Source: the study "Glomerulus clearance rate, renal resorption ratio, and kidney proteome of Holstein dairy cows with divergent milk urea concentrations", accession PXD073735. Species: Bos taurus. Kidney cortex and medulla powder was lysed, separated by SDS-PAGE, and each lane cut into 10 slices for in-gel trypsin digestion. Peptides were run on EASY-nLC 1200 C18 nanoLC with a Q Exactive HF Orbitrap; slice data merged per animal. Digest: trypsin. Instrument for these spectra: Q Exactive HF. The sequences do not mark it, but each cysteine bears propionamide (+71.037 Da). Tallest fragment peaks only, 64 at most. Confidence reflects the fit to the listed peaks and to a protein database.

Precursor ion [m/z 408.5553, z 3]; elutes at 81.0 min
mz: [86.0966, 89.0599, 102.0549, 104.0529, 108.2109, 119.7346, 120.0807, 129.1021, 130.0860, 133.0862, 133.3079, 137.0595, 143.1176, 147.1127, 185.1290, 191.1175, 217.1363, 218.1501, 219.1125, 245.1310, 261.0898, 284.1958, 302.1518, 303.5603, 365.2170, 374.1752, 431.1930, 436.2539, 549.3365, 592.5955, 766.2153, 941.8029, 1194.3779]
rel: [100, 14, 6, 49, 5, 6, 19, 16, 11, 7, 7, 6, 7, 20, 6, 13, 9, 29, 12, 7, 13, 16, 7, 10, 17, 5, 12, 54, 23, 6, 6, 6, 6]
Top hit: LGLMEMIAFAK, firm, 99%
Elemental formula: C56H94N12O14S2; Backbone bonds with an ion: 6 of 10; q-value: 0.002; Source protein: Glycerol-3-phosphate dehydrogenase [NAD(+)], cytoplasmic (GPD1, Q5EA88); Location: 230-240; Residues whose order the peaks leave open: L1-L3, M4-M6
Assignments: 86.0966 (imm(L/I)) | 102.0549 (imm(E)) | 104.0529 (imm(M)) | 120.0807 (imm(F)) | 129.1021 (y1-H2O) | 130.0860 (y1-NH3) | 143.1176 (a2) | 147.1127 (y1) | 185.1290 (IA internal) | 191.1175 (AF-CO internal) | 217.1363 (LM-CO internal) | 218.1501 (y2) | 219.1125 (AF internal) | 245.1310 (LM internal) | 261.0898 (ME internal) | 284.1958 (b3) | 302.1518 (GLM internal) | 365.2170 (y3) | 374.1752 (LME internal) | 431.1930 (GLME internal) | 436.2539 (y4) | 549.3365 (y5)